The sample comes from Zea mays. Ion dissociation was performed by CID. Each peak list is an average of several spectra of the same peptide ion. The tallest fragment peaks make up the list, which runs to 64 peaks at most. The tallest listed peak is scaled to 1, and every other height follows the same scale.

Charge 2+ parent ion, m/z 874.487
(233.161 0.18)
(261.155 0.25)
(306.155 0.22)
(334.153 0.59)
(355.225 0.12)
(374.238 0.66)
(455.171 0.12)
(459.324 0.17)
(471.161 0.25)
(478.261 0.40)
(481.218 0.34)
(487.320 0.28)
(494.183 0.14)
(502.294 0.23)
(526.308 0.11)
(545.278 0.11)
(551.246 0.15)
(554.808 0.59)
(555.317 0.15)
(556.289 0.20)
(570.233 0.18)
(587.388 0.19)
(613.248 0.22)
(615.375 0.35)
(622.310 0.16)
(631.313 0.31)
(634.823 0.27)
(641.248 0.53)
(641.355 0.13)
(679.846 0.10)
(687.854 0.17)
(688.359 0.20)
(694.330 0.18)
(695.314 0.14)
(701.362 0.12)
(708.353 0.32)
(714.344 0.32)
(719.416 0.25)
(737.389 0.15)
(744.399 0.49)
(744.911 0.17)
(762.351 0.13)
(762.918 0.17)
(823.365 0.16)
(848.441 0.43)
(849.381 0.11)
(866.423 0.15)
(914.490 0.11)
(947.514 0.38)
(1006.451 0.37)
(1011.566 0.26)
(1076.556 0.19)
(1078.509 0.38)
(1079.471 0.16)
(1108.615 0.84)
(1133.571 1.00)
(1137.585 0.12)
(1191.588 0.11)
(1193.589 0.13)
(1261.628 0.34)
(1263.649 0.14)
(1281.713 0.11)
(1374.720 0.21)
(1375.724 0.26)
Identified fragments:
- y4, 478.261
- y7 +EQI, 848.441
- y8 +V, 947.514
- y9 +E, 1076.556
- y10 +G, 1133.571
- y11 +Q, 1261.628
- y11++, 631.313
- y12 +L, 1374.720
- y12++, 687.854
- y13++ +I, 744.399
- b2 +FL, 261.155
- b3 +I, 374.238
- b4 +L, 487.320
- b5 +Q, 615.375
- y11-H2O++, 622.310
- a2, 233.161
- a4, 459.324
- a5, 587.388
- int(ILQ), 355.225
- y12++ M+1, 688.359
- y13++ M+1, 744.911
- y12 M+1, 1375.724
Best hit: FLILQGEVEQISLMK
Reliability: secure, 99%
PTMs: none
Molecular formula: C80H134N18O23S
Theoretical neutral mass: 1746.9590 Da
Matched intensity: 42%
Backbone bonds with an ion: 8 of 14
Order taken from the database: F1-L2, E9-I11, S12-K15